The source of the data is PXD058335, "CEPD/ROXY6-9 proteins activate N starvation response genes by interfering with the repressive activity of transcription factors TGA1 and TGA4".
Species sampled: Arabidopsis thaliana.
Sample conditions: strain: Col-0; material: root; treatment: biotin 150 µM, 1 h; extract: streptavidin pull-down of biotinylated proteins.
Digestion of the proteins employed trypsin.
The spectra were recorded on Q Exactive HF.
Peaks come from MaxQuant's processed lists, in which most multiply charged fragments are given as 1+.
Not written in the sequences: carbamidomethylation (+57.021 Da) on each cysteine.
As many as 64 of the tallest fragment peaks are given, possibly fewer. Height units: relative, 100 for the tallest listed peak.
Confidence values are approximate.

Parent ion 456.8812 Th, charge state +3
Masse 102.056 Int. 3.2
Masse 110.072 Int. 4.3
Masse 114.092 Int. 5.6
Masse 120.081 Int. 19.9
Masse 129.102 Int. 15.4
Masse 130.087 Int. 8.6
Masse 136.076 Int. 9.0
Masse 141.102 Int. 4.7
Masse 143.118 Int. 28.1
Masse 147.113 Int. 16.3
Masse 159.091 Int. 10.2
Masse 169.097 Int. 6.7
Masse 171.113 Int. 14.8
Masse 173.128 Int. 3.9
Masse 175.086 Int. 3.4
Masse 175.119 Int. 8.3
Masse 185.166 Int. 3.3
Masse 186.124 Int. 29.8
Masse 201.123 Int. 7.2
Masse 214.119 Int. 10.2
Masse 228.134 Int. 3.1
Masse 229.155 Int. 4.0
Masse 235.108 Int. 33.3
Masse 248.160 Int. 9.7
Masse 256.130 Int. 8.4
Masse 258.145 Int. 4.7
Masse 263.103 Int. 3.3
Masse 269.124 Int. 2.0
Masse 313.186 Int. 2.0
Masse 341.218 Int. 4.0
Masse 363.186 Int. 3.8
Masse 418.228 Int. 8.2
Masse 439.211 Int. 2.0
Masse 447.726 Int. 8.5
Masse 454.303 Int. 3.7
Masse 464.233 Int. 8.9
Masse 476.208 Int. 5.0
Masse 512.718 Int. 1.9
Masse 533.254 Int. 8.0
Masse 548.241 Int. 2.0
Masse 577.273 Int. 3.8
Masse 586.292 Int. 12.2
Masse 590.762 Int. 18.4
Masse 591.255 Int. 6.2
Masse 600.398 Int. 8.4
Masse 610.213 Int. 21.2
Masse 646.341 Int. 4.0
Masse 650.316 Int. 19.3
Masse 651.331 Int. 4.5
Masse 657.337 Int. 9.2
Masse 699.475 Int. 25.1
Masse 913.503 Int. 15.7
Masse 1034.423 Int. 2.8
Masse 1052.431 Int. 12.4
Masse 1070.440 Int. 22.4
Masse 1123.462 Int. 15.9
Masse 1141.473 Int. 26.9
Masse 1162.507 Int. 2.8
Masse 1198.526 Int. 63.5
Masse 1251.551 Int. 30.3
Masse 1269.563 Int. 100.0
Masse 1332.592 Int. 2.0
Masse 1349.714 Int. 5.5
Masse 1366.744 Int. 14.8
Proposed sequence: VAGASADILDAAEK, carrying a calcium ion in place of two protons (+37.947 Da) at an undetermined site (0.90)
Observed mass: 1367.622 Da
Marked peaks:
Masse 102.056 Int. 3.2 = immonium E
Masse 110.072 Int. 4.3 = n/a
Masse 114.092 Int. 5.6 = n/a
Masse 120.081 Int. 19.9 = n/a
Masse 129.102 Int. 15.4 = y(1)-H2O
Masse 130.087 Int. 8.6 = y(1)-NH3
Masse 136.076 Int. 9.0 = n/a
Masse 141.102 Int. 4.7 = n/a
Masse 143.118 Int. 28.1 = a(2)
Masse 147.113 Int. 16.3 = y(1)
Masse 159.091 Int. 10.2 = n/a
Masse 169.097 Int. 6.7 = n/a
Masse 171.113 Int. 14.8 = b(2)
Masse 173.128 Int. 3.9 = n/a
Masse 175.086 Int. 3.4 = n/a
Masse 175.119 Int. 8.3 = n/a
Masse 185.166 Int. 3.3 = n/a
Masse 186.124 Int. 29.8 = n/a
Masse 201.123 Int. 7.2 = n/a
Masse 214.119 Int. 10.2 = n/a
Masse 228.134 Int. 3.1 = b(3)
Masse 229.155 Int. 4.0 = n/a
Masse 235.108 Int. 33.3 = n/a
Masse 248.160 Int. 9.7 = n/a
Masse 256.130 Int. 8.4 = n/a
Masse 258.145 Int. 4.7 = y(2)-H2O
Masse 263.103 Int. 3.3 = n/a
Masse 269.124 Int. 2.0 = n/a
Masse 313.186 Int. 2.0 = n/a
Masse 341.218 Int. 4.0 = n/a
Masse 363.186 Int. 3.8 = n/a
Masse 418.228 Int. 8.2 = y(4)
Masse 439.211 Int. 2.0 = n/a
Masse 447.726 Int. 8.5 = n/a
Masse 454.303 Int. 3.7 = n/a
Masse 464.233 Int. 8.9 = n/a
Masse 476.208 Int. 5.0 = n/a
Masse 512.718 Int. 1.9 = n/a
Masse 533.254 Int. 8.0 = y(5)
Masse 548.241 Int. 2.0 = n/a
Masse 577.273 Int. 3.8 = n/a
Masse 586.292 Int. 12.2 = n/a
Masse 590.762 Int. 18.4 = y(12)-H2O++
Masse 591.255 Int. 6.2 = y(12)-NH3++
Masse 600.398 Int. 8.4 = n/a
Masse 610.213 Int. 21.2 = b(7)
Masse 646.341 Int. 4.0 = y(6)
Masse 650.316 Int. 19.3 = n/a
Masse 651.331 Int. 4.5 = n/a
Masse 657.337 Int. 9.2 = n/a
Masse 699.475 Int. 25.1 = n/a
Masse 913.503 Int. 15.7 = n/a
Masse 1034.423 Int. 2.8 = n/a
Masse 1052.431 Int. 12.4 = n/a
Masse 1070.440 Int. 22.4 = n/a
Masse 1123.462 Int. 15.9 = n/a
Masse 1141.473 Int. 26.9 = n/a
Masse 1162.507 Int. 2.8 = n/a
Masse 1198.526 Int. 63.5 = y(12)
Masse 1251.551 Int. 30.3 = y(13)-H2O
Masse 1269.563 Int. 100.0 = y(13)
Masse 1332.592 Int. 2.0 = n/a
Masse 1349.714 Int. 5.5 = n/a
Masse 1366.744 Int. 14.8 = n/a